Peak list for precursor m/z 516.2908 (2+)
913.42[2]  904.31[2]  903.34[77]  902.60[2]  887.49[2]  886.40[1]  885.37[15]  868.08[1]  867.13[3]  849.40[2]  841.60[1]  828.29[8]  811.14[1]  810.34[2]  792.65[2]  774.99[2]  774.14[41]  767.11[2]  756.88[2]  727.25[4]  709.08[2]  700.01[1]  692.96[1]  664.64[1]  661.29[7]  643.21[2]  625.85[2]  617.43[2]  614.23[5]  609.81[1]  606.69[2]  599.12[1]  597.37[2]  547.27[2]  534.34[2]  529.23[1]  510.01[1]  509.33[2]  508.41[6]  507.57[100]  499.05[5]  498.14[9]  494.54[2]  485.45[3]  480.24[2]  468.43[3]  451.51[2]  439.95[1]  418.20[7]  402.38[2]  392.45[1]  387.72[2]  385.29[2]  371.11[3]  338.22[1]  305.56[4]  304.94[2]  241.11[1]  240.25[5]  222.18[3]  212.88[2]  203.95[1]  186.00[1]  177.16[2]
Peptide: KELNELTGK
Confidence: high
Other possibilities: none in contention
Mods: none; Calculated monoisotopic mass: 1030.5659 Da; Protein match: Small ribosomal subunit protein uS3 (rpsC, A0A2T5IP89); Position in protein: 88-96; Taxon: Trichococcus patagoniensis; Stretches of unproven order: none
Fragment matches:
ion	m/z
y4	418.20
y5	547.27
y6	661.29
y7	774.14
y7++	387.72
y8	903.34
b3	371.11
b5	614.23
b6	727.25
b7	828.29
b8	885.37
b7-H2O	810.34
p-H2O++	507.57
y7 iso1	774.99
b7-H2O iso1	811.14
y8 iso1	904.31

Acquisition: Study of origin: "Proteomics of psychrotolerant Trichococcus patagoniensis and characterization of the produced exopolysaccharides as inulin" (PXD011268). This one is from Trichococcus patagoniensis. Conditions of this sample: strain: DSM 18806T; material: cells; treatment: growth at 30 °C; extract: French press lysate, in-gel tryptic digest; fraction: gel slice d. Enzyme used for proteolysis: trypsin. Which instrument and fragmentation? LTQ Orbitrap and CID. MS2 resolution: low (0.5 m/z tolerance).